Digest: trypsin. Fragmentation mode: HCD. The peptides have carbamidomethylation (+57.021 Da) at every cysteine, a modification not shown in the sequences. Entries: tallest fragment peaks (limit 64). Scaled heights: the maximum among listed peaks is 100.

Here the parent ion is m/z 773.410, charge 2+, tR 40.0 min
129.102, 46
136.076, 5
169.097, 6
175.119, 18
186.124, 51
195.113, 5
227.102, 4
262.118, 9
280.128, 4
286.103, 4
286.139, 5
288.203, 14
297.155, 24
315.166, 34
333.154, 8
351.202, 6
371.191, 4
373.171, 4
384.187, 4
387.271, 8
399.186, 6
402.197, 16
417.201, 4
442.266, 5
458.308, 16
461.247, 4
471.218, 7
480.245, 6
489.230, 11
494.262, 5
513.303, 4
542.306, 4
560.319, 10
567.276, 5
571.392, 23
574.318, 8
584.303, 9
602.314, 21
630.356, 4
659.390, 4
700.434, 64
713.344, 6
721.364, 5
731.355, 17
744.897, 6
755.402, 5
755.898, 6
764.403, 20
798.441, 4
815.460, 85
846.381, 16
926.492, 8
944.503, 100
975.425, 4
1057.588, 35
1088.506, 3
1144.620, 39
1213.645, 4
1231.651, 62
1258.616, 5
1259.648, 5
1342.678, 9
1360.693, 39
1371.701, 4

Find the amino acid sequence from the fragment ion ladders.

Neutral mass 1544.805 Da (precursor m/z 773.410, 2+).

Series: y; read from: C-terminus; start: water plus a proton (19.018):
y1 175.119: +156.101 = R
y2 288.203: +113.084 = L/I
y3 387.271: +99.068 = V
y4 458.308: +71.037 = A
y5 571.392: +113.084 = L/I
y6 700.434: +129.042 = E
y7 815.460: +115.026 = maybe D
y8 944.503: +129.043 = E
y9 1057.588: +113.085 = L/I
y10 1144.620: +87.032 = S
y11 1231.651: +87.031 = S
y12 1360.693: +129.042 = E
Remainder from the last y ion to MH+: 185.12 = a gap that could be G + K

Starting from a proton (1.007), the b series reads from the N-terminus:
b2 186.124: +185.117 = a gap that could be G + K
b3 315.166: +129.042 = E
b4 402.197: +87.031 = S
b5 489.230: +87.033 = S
b6 602.314: +113.084 = L/I
b7 731.355: +129.041 = E
b8 846.381: +115.026 = maybe D
b9 975.425: +129.044 = E
b10 1088.506: +113.081 = L/I
b12 1258.616: +170.110 = a gap that could be A + V, or G + L/I
b13 1371.701: +113.085 = L/I
End of the b ladder to MH+ - H2O: 156.10 = R

Putting the steps together: (185.117 Da)ESSLE(115.026 Da)ELAVLR. This is not a full sequence. L is written for L/I.

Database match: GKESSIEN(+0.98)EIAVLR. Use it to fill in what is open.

GK accounts for the 185.117 gap (calc. 185.116).
N(+0.98) accounts for the 115.026 gap (calc. 115.027).
Peptide mass: 1544.805 Da (calculated).

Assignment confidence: 0.99
Peak labels:
169.097,b2-17
175.119,y1
186.124,b2
288.203,y2
297.155,b3-18
315.166,b3
384.187,b4-18
387.271,y3
402.197,b4
417.201,int. ESSI
458.308,y4
471.218,b5-18
489.230,b5
571.392,y5
574.318,a6
584.303,b6-18
602.314,b6
700.434,y6
713.344,b7-18
731.355,b7
744.897,y13^2+
764.403,precursor-18^2+
798.441,y7-17
815.460,y7
846.381,b8
926.492,y8-18
944.503,y8
975.425,b9
1057.588,y9
1088.506,b10
1144.620,y10
1213.645,y11-18
1231.651,y11
1258.616,b12
1342.678,y12-18
1360.693,y12
1371.701,b13